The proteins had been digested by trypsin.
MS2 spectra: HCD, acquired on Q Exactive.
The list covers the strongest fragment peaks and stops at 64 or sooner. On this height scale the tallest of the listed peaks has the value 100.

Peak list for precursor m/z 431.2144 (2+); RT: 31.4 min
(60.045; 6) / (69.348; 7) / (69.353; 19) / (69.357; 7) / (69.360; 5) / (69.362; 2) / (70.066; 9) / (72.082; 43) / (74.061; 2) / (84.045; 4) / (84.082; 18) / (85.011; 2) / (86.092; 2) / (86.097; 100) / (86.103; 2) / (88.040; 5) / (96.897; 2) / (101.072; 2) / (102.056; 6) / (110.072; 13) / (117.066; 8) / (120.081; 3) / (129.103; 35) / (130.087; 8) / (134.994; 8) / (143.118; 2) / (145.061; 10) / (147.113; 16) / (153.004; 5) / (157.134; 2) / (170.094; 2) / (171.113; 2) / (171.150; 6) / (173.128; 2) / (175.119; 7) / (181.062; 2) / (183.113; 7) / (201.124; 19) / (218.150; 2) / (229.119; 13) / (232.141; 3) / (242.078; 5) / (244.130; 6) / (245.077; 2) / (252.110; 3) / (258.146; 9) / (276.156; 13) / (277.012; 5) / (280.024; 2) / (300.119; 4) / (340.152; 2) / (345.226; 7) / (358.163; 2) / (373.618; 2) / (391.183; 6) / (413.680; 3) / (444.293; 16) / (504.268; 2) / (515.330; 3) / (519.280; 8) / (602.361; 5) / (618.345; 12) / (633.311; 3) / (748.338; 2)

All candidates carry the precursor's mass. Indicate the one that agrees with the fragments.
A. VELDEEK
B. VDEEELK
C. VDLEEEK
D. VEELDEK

VEELDEK, listed as D.

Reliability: 95%
Interpreted peaks:
m/z 72.08: immonium V
m/z 84.05: immonium E-H2O
m/z 84.08: immonium K-NH3
m/z 86.10: immonium L/I
m/z 88.04: immonium D
m/z 102.06: immonium E
m/z 129.10: y1-H2O
m/z 130.09: y1-NH3
m/z 147.11: y1
m/z 201.12: a2
m/z 229.12: b2
m/z 245.08: int DE
m/z 258.15: y2-H2O
m/z 276.16: y2
m/z 340.15: b3-H2O
m/z 358.16: b3
m/z 391.18: y3
m/z 504.27: y4
m/z 633.31: y5